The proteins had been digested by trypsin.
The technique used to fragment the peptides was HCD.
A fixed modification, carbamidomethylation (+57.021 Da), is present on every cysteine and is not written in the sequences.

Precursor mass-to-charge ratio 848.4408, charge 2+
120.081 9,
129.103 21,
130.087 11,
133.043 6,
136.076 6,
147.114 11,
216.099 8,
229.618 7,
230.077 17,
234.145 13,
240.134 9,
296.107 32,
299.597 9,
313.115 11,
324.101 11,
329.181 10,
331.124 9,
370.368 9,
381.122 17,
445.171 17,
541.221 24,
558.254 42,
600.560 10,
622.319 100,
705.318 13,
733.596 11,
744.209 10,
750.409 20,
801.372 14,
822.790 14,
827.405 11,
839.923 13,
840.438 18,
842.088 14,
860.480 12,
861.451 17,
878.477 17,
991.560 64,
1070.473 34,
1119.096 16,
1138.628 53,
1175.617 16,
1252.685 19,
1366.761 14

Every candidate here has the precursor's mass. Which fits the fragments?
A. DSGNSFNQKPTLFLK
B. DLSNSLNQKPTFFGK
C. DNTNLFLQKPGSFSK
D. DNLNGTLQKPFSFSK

Selected: C, DNTNLFLQKPGSFSK. The counts of b and y ions that match are 1 for A, 1 for B, 12 for C and 3 for D.

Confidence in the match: confident
Peak annotations:
m/z 622.319: y6+
m/z 991.560: y9+
m/z 1138.628: y10+
m/z 558.254: b5+
m/z 541.221: b5-NH3+
m/z 129.103: y1-H2O+
m/z 750.409: y7+
m/z 230.077: b2+
m/z 878.477: y8+
m/z 445.171: b4+
m/z 861.451: y8-NH3+
m/z 801.372: b7-NH3+
m/z 839.923: precursor-NH3++
m/z 705.318: b6+
m/z 234.145: y2+
m/z 130.087: y1-NH3+
m/z 147.114: y1+
m/z 313.115: b3-H2O+
m/z 329.181: internal TNL
m/z 120.081: immonium F
m/z 331.124: b3+
m/z 216.099: internal NT